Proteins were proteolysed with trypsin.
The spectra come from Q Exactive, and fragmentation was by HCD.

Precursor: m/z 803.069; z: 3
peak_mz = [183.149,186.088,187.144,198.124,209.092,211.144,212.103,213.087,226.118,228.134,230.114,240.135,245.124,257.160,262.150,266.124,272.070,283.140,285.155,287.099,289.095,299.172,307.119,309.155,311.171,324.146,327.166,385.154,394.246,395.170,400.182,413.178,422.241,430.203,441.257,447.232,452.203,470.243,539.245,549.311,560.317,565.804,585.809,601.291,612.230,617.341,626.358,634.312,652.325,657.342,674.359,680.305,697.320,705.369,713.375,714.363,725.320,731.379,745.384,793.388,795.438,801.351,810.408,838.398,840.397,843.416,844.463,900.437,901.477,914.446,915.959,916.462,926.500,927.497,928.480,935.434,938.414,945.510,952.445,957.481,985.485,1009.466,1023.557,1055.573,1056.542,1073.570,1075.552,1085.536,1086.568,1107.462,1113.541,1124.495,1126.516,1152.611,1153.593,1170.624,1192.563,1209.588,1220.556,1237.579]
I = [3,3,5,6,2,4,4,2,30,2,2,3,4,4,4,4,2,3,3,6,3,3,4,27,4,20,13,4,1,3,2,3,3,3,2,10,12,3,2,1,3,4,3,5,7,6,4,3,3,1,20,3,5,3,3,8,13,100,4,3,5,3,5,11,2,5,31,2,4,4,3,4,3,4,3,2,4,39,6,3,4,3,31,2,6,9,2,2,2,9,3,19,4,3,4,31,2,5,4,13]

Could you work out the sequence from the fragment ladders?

The precursor sits at m/z 803.069 with charge 3+, so the neutral mass is 2406.185 Da.

y series (read from the C-terminus; start 19.018, water plus a proton):
y2 262.150: +243.132 = a gap that could be D + K, or R + S
y4 447.232: +185.082 = a gap that could be A + N, or G + Q
y5 560.317: +113.085 = L/I
y6 617.341: +57.024 = G
y7 674.359: +57.018 = G
y8 731.379: +57.020 = G
y9 844.463: +113.084 = L/I
y10 945.510: +101.047 = T
y11 1073.570: +128.060 = Q
y12 1170.624: +97.054 = P
Delta (MH+ - last y): 1236.57 = a gap, left open

The b ions, taken from the N-terminus, build up from a proton (1.007):
b2 324.146: +323.139 = a gap that could be H + W
b3 452.203: +128.057 = Q
b4 612.230: +160.027 = C(+57.02)
b5 725.320: +113.090 = L/I
b6 838.398: +113.078 = L/I
b7 952.445: +114.047 = N
b8 1009.466: +57.021 = G
b9 1124.495: +115.029 = D
b10 1237.579: +113.084 = L/I

These singly charged ions give only part of the sequence: [gap 323.139]QC(+57.02)LLNGDLPQTLGGGL[gap 185.082][gap 243.132]. Mass does not tell L from I, so L stands for either.

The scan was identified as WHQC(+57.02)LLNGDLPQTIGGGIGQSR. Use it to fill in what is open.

323.139: WH, 323.138 by calculation
185.082: GQ, 185.080 by calculation
243.132: SR, 243.133 by calculation
Calculated mass 2406.186 Da; observed 2406.185 Da.

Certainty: 0.99
Explained peaks:
| m/z | ion |
|---|---|
| 262.150 | y2 +SR |
| 447.232 | y4 +GQ |
| 560.317 | y5 +I |
| 617.341 | y6 +G |
| 674.359 | y7 +G |
| 731.379 | y8 +G |
| 844.463 | y9 +I |
| 945.510 | y10 +T |
| 1073.570 | y11 +Q |
| 1170.624 | y12 +P |
| 585.809 | y12^2 |
| 324.146 | b2 +WH |
| 452.203 | b3 +Q |
| 612.230 | b4 +C(+57.02) |
| 725.320 | b5 +L |
| 838.398 | b6 +L |
| 952.445 | b7 +N |
| 1009.466 | b8 +G |
| 1124.495 | b9 +D |
| 1237.579 | b10 +L |
| 245.124 | y2-17 |
| 430.203 | y4-17 |
| 713.375 | y8-18 |
| 927.497 | y10-18 |
| 928.480 | y10-17 |
| 1056.542 | y11-17 |
| 1152.611 | y12-18 |
| 1153.593 | y12-17 |
| 1107.462 | b9-17 |
| 1220.556 | b10-17 |
| 697.320 | a5 |
| 810.408 | a6 |
| 1209.588 | a10 |
| 183.149 | internal LP-28 |
| 186.088 | internal GQ |
| 198.124 | internal PQ-28 |
| 211.144 | internal LP |
| 212.103 | internal QT-18 |
| 226.118 | internal PQ |
| 228.134 | internal LN |
| 230.114 | internal QT |
| 266.124 | internal HQ |
| 285.155 | internal LNG |
| 287.099 | internal NGD |
| 289.095 | internal QC(+57.02) |
| 299.172 | internal IGQ |
| 309.155 | internal PQT-18 |
| 327.166 | internal PQT |
| 400.182 | internal LNGD |